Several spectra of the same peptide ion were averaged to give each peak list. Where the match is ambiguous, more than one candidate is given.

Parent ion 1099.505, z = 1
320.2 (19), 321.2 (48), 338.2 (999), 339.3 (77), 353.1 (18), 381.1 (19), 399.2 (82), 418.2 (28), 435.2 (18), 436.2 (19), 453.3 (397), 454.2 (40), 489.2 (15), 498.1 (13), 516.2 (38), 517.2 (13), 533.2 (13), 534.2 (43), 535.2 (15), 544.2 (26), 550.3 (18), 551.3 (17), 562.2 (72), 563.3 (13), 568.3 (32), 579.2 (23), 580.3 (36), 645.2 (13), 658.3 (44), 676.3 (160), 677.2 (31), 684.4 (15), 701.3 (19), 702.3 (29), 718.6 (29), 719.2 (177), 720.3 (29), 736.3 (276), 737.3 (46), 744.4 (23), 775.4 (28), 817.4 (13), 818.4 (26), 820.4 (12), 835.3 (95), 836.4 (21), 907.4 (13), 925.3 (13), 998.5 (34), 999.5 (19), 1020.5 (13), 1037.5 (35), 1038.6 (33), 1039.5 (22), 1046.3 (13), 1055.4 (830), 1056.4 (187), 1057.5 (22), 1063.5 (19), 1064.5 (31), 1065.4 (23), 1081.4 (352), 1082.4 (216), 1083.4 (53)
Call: TYVPADDYR (99%)
Modifications: none; Chemical formula: C49H70N12O17; Calculated mass: 1098.4982 Da; Bonds covered: 6 of 8; From protein: Pyruvate dehydrogenase E1 component (aceE, P0AFG8); Position in protein: 814-822; Stretches of unproven order: P4-A5, Y8-R9
Peak labels: 338.2 -> y2, 453.3 -> y3, 568.3 -> y4, 736.3 -> y6, 835.3 -> y7, 998.5 -> y8, 1081.4 -> prec-H2O, 454.2 -> y3 isotope, 737.3 -> y6 isotope, 836.4 -> y7 isotope, 999.5 -> y8 isotope

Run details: Species of origin: Escherichia coli. Fragmentation = CID. Expect fragment mass errors of up to 0.5 m/z.